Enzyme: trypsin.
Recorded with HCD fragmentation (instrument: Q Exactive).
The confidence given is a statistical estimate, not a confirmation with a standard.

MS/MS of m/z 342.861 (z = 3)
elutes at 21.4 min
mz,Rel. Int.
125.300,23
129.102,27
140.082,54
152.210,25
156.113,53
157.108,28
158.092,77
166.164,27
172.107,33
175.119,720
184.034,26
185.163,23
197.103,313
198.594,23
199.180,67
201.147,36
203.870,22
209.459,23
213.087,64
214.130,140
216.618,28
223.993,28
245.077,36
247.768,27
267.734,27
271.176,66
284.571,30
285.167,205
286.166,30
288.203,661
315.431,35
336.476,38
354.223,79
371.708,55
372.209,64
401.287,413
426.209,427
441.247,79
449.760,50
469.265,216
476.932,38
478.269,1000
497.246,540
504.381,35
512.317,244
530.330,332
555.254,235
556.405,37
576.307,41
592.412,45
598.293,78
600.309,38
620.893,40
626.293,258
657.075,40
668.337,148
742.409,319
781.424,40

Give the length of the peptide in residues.
It contains 9 residues.

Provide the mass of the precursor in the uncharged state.
It comes to 1025.561 Da, via (m/z − 1.00728) × 3.

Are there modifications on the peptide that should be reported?
None.

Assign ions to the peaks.
175.119  y1
288.203  y2
401.287  y3
201.147  y3++
530.330  y4
742.409  y6
371.708  y6++
449.760  y7++
478.269  y8++
285.167  b3
497.246  b5
626.293  b6
157.108  y1-H2O
158.092  y1-NH3
271.176  y2-NH3
512.317  y4-H2O
441.247  y7-NH3++
469.265  y8-H2O++
598.293  a6
213.087  PD internal
214.130  GR internal
245.077  DE internal
426.209  GRPD internal

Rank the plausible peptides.
AGRPDELIR
P(correct): 99%
Could also be: none found

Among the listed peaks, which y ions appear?
y1, y2, y3, y4, y6, y7 and y8.